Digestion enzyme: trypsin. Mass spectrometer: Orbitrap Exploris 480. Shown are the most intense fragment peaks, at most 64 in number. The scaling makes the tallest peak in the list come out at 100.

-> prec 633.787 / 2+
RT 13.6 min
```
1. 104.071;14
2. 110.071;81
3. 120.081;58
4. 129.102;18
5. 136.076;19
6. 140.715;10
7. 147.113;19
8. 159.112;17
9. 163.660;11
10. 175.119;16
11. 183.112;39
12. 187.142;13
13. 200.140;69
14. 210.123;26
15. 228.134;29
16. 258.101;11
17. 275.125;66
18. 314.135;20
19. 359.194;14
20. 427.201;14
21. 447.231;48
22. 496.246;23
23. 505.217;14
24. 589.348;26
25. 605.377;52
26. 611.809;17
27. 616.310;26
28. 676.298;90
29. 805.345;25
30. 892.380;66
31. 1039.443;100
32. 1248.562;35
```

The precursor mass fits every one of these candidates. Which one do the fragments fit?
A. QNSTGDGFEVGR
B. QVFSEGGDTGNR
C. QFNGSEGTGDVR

Pick B, QVFSEGGDTGNR.

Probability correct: 0.99
Labelled peaks: y(10) at 1039.443, y(7) at 676.298, a(2) at 200.140, y(9) at 892.380, imm. F at 120.081, y(4) at 447.231, b(2) at 228.134, b(2)-H2O at 210.123, y(8) at 805.345, y(1) at 175.119